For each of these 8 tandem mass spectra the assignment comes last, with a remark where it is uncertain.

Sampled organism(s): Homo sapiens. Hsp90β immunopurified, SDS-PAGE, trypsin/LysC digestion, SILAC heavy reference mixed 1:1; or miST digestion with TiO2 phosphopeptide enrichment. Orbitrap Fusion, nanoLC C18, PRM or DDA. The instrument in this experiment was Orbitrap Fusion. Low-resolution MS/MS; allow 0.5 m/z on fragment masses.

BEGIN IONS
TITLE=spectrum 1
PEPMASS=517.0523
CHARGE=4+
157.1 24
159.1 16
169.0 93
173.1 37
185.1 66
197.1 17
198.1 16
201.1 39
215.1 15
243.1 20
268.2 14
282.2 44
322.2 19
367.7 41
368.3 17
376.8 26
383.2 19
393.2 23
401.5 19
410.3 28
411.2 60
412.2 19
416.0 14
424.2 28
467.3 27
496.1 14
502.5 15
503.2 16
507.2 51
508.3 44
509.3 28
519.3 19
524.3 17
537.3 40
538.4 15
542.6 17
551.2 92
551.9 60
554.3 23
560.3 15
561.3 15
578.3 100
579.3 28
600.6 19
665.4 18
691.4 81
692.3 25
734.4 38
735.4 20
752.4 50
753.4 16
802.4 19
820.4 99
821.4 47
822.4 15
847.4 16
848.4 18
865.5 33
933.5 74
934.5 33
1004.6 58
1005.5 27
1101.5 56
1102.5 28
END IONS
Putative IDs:
- K[Label:13C(6)15N(2)]ISSIQSIVPALEIANAHR[Label:13C(6)15N(4)] [very high, 99%]
Error: -0.5 ppm; Explained intensity: 64%; Bond coverage: 16 of 18; Protein's organism: Homo sapiens; Measured neutral mass: 2064.180 Da
Assigned peaks: 169.0 = b3^2+; 185.1 = y1; 197.1 = y3^2+; 322.2 = y2; 376.8 = b7^2+; 393.2 = y3; 424.2 = b4; 467.3 = y8^2+; 503.2 = y9^2+; 507.2 = y4; 519.3 = b5-18; 537.3 = b5; 538.4 = b5 iso1; 551.2 = y10^2+; 560.3 = y5-18; 578.3 = y5; 579.3 = y5 iso1; 665.4 = b6; 691.4 = y6; 692.3 = y6 iso1; 734.4 = b7-18; 752.4 = b7; 753.4 = b7 iso1; 802.4 = y7-18; 820.4 = y7; 847.4 = b8-18; 848.4 = b8-17; 865.5 = b8; 933.5 = y8; 934.5 = y8 iso1; 1004.6 = y9; 1005.5 = y9 iso1; 1101.5 = y10; 1102.5 = y10 iso1

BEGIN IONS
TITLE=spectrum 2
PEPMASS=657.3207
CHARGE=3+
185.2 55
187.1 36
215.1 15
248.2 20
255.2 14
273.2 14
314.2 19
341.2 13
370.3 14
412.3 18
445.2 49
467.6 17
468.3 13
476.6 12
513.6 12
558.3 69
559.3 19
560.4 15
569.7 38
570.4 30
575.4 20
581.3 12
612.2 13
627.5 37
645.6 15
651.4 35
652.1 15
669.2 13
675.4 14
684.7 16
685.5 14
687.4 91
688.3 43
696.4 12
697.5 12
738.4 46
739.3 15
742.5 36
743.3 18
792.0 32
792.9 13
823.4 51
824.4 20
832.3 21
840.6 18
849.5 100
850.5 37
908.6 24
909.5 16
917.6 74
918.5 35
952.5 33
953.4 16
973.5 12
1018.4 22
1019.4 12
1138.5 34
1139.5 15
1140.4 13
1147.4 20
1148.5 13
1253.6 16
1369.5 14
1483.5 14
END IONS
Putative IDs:
- K[Label:13C(6)15N(2)]K[Label:13C(6)15N(2)]DVDDDGEEK[Label:13C(6)15N(2)]ELMER[Label:13C(6)15N(4)] [very high, 99%]
Error: +0.1 ppm; Explained intensity: 67%; Bond coverage: 14 of 15; Protein's organism: Homo sapiens; Measured neutral mass: 1968.940 Da
Assigned peaks: 185.2 = y1; 255.2 = b2-18; 273.2 = b2; 314.2 = y2; 370.3 = b3-18; 412.3 = y6^2+; 445.2 = y3; 558.3 = y4; 559.3 = y4 iso1; 569.7 = y9^2+; 612.2 = y15^3+; 627.5 = y10^2+; 651.4 = precursor-18^3+; 669.2 = y5-18; 684.7 = y11^2+; 687.4 = y5; 688.3 = y5 iso1; 742.5 = y12^2+; 792.0 = y13^2+; 823.4 = y6; 824.4 = y6 iso1; 832.3 = b7; 849.5 = y14^2+; 908.6 = y15-18^2+; 917.6 = y15^2+; 952.5 = y7; 953.4 = y7 iso1; 1018.4 = b9; 1019.4 = b9 iso1; 1138.5 = y9; 1139.5 = y9 iso1; 1147.4 = b10; 1148.5 = b10 iso1; 1253.6 = y10; 1483.5 = y12

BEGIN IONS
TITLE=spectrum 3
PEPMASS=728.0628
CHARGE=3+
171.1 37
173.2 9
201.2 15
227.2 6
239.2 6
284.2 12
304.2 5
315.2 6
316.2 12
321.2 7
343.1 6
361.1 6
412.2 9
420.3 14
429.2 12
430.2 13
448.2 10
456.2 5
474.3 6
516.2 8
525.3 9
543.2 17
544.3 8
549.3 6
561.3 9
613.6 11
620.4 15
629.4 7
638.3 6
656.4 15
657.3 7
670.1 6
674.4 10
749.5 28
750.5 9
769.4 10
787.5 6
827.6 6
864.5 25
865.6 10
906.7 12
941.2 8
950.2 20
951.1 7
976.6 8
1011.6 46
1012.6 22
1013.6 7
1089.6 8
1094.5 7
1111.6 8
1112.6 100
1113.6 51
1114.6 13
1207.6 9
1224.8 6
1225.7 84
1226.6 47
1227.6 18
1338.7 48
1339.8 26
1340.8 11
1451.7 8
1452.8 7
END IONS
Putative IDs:
- GILSGTSDLLLTFDEAEVR[Label:13C(6)15N(4)]K[Label:13C(6)15N(2)] [very high, 99%]
Error: +0.8 ppm; Explained intensity: 68%; Bond coverage: 15 of 19; Protein's organism: Homo sapiens; Measured neutral mass: 2181.167 Da
Assigned peaks: 171.1 = b2; 284.2 = b3; 304.2 = y2-17; 321.2 = y2; 420.3 = y3; 549.3 = y4; 613.6 = y10^2+; 620.4 = y5; 670.1 = y11^2+; 749.5 = y6; 750.5 = y6 iso1; 827.6 = y14^2+; 864.5 = y7; 865.6 = y7 iso1; 906.7 = y16^2+; 941.2 = y17-18^2+; 950.2 = y17^2+; 1011.6 = y8; 1012.6 = y8 iso1; 1094.5 = y9-18; 1112.6 = y9; 1113.6 = y9 iso1; 1207.6 = y10-18; 1225.7 = y10; 1226.6 = y10 iso1; 1338.7 = y11; 1339.8 = y11 iso1; 1451.7 = y12; 1452.8 = y12 iso1

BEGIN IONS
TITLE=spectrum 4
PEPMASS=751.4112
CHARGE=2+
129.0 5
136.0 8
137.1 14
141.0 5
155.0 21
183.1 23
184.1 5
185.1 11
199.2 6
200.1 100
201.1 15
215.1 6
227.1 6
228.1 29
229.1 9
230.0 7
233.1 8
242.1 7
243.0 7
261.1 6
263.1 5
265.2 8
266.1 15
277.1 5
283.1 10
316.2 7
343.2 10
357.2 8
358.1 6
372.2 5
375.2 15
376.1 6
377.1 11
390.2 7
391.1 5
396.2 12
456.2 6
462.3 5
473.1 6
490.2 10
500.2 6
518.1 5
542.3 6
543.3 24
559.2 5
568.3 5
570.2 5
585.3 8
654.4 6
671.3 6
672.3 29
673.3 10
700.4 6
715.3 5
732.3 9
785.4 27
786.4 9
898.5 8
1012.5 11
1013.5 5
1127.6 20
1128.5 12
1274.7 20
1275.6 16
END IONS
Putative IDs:
- NLFDNLIEFLQK[Label:13C(6)15N(2)] [very high, 99%]
Error: +0.7 ppm; Explained intensity: 63%; Bond coverage: 10 of 11; Protein's organism: Homo sapiens; Measured neutral mass: 1500.808 Da
Assigned peaks: 137.1 = y1-18; 155.0 = y1; 200.1 = a2; 228.1 = b2; 265.2 = y2-18; 266.1 = y2-17; 283.1 = y2; 357.2 = b3-18; 375.2 = b3; 396.2 = y3; 462.3 = a4; 473.1 = b4-17; 490.2 = b4; 543.3 = y4; 654.4 = y5-18; 672.3 = y5; 673.3 = y5 iso1; 700.4 = b6-17; 785.4 = y6; 786.4 = y6 iso1; 898.5 = y7; 1012.5 = y8; 1013.5 = y8 iso1; 1127.6 = y9; 1128.5 = y9 iso1; 1274.7 = y10; 1275.6 = y10 iso1

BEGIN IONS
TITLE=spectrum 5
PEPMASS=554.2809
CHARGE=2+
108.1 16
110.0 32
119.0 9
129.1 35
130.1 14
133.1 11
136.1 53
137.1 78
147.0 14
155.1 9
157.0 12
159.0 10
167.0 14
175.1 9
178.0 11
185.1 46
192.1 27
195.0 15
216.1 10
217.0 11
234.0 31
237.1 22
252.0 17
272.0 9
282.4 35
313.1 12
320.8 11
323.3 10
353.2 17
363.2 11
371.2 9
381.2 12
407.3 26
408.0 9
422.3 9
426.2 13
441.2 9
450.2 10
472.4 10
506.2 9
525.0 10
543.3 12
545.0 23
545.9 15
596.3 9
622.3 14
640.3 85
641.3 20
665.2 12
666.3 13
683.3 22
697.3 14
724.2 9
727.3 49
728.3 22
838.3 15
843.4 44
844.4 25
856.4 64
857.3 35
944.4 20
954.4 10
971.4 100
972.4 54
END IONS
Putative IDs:
- K[Label:13C(6)15N(2)]DESPATWR[Label:13C(6)15N(4)] [very high, 99%]
Error: -0.3 ppm; Explained intensity: 47%; Bond coverage: 7 of 8; Protein's organism: Homo sapiens; Measured neutral mass: 1106.547 Da
Assigned peaks: 159.0 = W immonium; 167.0 = y1-18; 185.1 = y1; 234.0 = b2-18; 252.0 = b2; 320.8 = y5^2+; 353.2 = a3 or y2-18; 363.2 = b3-18; 371.2 = y2; 381.2 = b3; 450.2 = b4-18; 543.3 = y4; 622.3 = y5-18; 640.3 = y5; 641.3 = y5 iso1; 727.3 = y6; 728.3 = y6 iso1; 838.3 = y7-18; 856.4 = y7; 857.3 = y7 iso1; 954.4 = y8-17; 971.4 = y8; 972.4 = y8 iso1

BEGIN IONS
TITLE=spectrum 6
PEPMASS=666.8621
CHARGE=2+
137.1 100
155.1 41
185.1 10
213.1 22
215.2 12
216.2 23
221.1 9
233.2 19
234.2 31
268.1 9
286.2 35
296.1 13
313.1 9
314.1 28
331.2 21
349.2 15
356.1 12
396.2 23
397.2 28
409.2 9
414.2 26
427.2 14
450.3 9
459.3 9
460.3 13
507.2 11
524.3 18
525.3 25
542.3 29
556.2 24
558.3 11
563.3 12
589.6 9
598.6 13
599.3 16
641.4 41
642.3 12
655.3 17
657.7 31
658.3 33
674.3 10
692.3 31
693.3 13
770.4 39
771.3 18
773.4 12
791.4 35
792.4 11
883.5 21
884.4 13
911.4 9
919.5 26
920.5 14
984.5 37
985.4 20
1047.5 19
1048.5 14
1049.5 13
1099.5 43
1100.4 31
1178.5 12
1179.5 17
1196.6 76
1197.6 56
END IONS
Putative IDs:
- K[Label:13C(6)15N(2)]PDTIEVQQMK[Label:13C(6)15N(2)] [very high, 99%]
Error: +0.5 ppm; Explained intensity: 75%; Bond coverage: 10 of 10; Measured neutral mass: 1331.710 Da
Assigned peaks: 137.1 = y1-18; 155.1 = y1; 216.2 = b2-18; 234.2 = b2; 268.1 = y2-18; 286.2 = y2; 331.2 = b3-18; 349.2 = b3; 396.2 = y3-18 or b7^2+; 397.2 = y3-17; 414.2 = y3; 450.3 = b4; 524.3 = y4-18 or b9^2+; 525.3 = y4-17; 542.3 = y4; 563.3 = b5; 641.4 = y5; 642.3 = y5 iso1; 657.7 = precursor-18^2+; 674.3 = b6-18; 692.3 = b6; 693.3 = b6 iso1; 770.4 = y6; 771.3 = y6 iso1; 773.4 = b7-18; 791.4 = b7; 792.4 = b7 iso1; 883.5 = y7; 884.4 = y7 iso1; 919.5 = b8; 920.5 = b8 iso1; 984.5 = y8; 985.4 = y8 iso1; 1047.5 = b9; 1048.5 = b9 iso1; 1099.5 = y9; 1100.4 = y9 iso1; 1178.5 = b10; 1196.6 = y10; 1197.6 = y10 iso1

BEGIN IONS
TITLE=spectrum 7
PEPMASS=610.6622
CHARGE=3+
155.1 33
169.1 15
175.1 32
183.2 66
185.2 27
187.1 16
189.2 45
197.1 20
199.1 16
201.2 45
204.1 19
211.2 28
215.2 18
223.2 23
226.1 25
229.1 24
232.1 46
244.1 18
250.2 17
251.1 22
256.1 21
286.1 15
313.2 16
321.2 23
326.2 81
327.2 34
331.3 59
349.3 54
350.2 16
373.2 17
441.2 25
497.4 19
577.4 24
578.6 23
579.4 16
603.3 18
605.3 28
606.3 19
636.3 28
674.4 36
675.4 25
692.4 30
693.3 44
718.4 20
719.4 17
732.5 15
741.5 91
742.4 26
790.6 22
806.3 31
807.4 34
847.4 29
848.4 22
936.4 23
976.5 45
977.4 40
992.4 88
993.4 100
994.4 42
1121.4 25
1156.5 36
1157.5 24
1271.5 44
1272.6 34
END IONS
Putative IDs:
- K[Label:13C(6)15N(2)]LVPLDYGEDDK[Label:13C(6)15N(2)]NATK[Label:13C(6)15N(2)] [very high, 99%]
Error: +0.8 ppm; Explained intensity: 50%; Bond coverage: 15 of 15; Protein's organism: Homo sapiens; Measured neutral mass: 1828.965 Da
Assigned peaks: 155.1 = y1; 175.1 = b3^2+; 232.1 = b2-18; 250.2 = b2; 256.1 = y2; 321.2 = a3; 327.2 = y3; 331.3 = b3-18; 349.3 = b3; 350.2 = b3 iso1; 441.2 = y4; 497.4 = y9^2+; 577.4 = y5; 636.3 = y11^2+; 674.4 = b6; 692.4 = y6; 693.3 = y12^2+; 732.5 = y13-18^2+; 741.5 = y13^2+; 807.4 = y7; 847.4 = y15^2+; 936.4 = y8; 993.4 = y9; 994.4 = y9 iso1; 1156.5 = y10; 1157.5 = y10 iso1; 1271.5 = y11; 1272.6 = y11 iso1

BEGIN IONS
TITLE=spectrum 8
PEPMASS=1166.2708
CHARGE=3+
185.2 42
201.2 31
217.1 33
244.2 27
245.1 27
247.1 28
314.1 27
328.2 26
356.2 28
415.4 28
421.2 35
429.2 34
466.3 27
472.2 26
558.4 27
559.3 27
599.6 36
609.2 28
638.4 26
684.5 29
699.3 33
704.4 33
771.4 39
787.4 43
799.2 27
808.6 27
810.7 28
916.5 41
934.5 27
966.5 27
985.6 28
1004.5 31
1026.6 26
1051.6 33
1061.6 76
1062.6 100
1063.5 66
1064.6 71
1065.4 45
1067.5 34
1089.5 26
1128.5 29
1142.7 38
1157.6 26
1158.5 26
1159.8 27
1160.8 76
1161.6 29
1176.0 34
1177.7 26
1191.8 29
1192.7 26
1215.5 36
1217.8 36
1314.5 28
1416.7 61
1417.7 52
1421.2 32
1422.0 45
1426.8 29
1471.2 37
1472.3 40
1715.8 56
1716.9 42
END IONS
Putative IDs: no reliable match
Measured neutral mass: 3495.791 Da